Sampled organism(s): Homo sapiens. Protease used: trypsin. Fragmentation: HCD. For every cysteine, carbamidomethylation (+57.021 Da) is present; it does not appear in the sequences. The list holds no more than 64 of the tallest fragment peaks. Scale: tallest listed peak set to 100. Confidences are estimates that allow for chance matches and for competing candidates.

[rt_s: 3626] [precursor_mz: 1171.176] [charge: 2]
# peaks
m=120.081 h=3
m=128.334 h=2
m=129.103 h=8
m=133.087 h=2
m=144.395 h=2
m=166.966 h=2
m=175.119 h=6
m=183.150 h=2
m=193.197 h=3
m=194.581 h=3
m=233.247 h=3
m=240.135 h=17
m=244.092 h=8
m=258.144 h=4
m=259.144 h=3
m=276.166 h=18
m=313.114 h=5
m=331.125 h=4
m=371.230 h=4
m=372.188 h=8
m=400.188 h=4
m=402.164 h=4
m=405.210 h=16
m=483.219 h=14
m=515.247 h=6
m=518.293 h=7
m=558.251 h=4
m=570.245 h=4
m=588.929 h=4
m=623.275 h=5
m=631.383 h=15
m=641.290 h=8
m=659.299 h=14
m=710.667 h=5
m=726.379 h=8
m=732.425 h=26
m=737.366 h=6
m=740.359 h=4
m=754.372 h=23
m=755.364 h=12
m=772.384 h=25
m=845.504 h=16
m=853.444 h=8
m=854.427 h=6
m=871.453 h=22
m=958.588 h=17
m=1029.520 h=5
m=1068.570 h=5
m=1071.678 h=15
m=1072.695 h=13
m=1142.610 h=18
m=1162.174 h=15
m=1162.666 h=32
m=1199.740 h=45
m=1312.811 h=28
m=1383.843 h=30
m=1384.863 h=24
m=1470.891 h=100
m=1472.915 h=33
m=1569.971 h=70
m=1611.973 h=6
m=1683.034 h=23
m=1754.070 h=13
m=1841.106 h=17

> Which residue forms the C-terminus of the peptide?
R, that is, arginine.

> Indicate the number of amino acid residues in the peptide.
21 residues.

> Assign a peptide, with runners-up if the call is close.
EKNESAIVSAIQILLTLLETR - high

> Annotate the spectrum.
* 175.119 = y1
* 240.135 = b2-H2O
* 244.092 = int(NE)
* 258.144 = b2
* 259.144 = y2-NH3
* 276.166 = y2
* 313.114 = int(NES-H2O)
* 331.125 = int(NES)
* 371.230 = int(SAIV)
* 372.188 = b3
* 402.164 = int(NESA)
* 405.210 = y3
* 483.219 = b4-H2O
* 518.293 = y4
* 570.245 = b5-H2O
* 631.383 = y5
* 641.290 = b6-H2O
* 659.299 = b6
* 732.425 = y6
* 754.372 = b7-H2O
* 755.364 = b7-NH3
* 772.384 = b7
* 845.504 = y7
* 853.444 = b8-H2O
* 854.427 = b8-NH3
* 871.453 = b8
* 958.588 = y8
* 1029.520 = b10
* 1071.678 = y9
* 1142.610 = b11
* 1162.174 = parent-H2O++
* 1162.666 = parent-NH3++
* 1199.740 = y10
* 1312.811 = y11
* 1383.843 = y12
* 1470.891 = y13
* 1569.971 = y14
* 1683.034 = y15
* 1754.070 = y16
* 1841.106 = y17

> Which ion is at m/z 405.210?
The peak at m/z 405.210 is the ion y3, which here means the last 3 residues (ETR), charge 1+.

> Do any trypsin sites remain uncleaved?
1: after K2.